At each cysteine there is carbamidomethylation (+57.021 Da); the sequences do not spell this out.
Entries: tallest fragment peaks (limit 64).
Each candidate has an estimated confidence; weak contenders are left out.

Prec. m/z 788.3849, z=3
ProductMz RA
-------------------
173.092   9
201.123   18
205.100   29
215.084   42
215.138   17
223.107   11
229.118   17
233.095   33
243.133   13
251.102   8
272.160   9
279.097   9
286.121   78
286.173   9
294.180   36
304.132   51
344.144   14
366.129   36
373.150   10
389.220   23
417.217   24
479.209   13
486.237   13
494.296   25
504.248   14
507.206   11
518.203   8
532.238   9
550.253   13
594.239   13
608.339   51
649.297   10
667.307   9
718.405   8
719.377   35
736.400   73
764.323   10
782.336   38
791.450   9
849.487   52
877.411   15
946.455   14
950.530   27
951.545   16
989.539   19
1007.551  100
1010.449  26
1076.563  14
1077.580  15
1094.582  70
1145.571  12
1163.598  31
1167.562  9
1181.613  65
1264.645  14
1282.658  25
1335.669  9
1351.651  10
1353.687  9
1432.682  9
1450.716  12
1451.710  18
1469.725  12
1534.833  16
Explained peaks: 294.180 (y2) | 494.296 (y4) | 608.339 (y5) | 736.400 (y6) | 849.487 (y7) | 950.530 (y8) | 1007.551 (y9) | 1094.582 (y10) | 1181.613 (y11) | 1282.658 (y12) | 1353.687 (y13) | 233.095 (b2) | 304.132 (b3) | 417.217 (b4) | 504.248 (b5) | 667.307 (b6) | 782.336 (b7) | 1010.449 (b9) | 719.377 (y6-NH3) | 989.539 (y9-H2O) | 1076.563 (y10-H2O) | 1163.598 (y11-H2O) | 1264.645 (y12-H2O) | 1450.716 (y14-H2O) | 1451.710 (y14-NH3) | 215.084 (b2-H2O) | 286.121 (b3-H2O) | 486.237 (b5-H2O) | 649.297 (b6-H2O) | 764.323 (b7-H2O) | 877.411 (b8-H2O) | 205.100 (a2) | 389.220 (a4) | 173.092 (internal TA) | 201.123 (internal LS) | 215.138 (internal TL) | 223.107 (internal SY-CO) | 229.118 (internal DI) | 251.102 (internal SY) | 272.160 (internal ALS) | 279.097 (internal YD) | 344.144 (internal DID) | 366.129 (internal SYD) | 479.209 (internal LSYD) | 507.206 (internal YDID)
Candidate peptides:
* MTALSYDIDATSSGTLQNSLFK (0.99)
Elemental formula: C102H163N25O37S | Theoretical neutral mass: 2362.1362 Da | Share of listed intensity explained: 85% | Bond coverage: 17 of 21 | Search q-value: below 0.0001 | Protein: RNB domain-containing protein (SMACR_07544, A0A8S8ZWR5) | Position in protein: 980-1001 | Measured neutral mass: 2362.133 Da | Order taken from the database: M1-T2, I8-D9, S19-L20, F21-K22

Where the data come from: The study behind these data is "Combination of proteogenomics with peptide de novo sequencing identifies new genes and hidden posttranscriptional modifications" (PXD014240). Sample organism: Sordaria macrospora. Sample conditions: strain: R19027 (wild type); genotype: wild type; genome: PRJNA391581; material: mycelium; time: 7 days; medium: BMM liquid medium; method: trypsin digestion, pH 8. Cleaved with trypsin.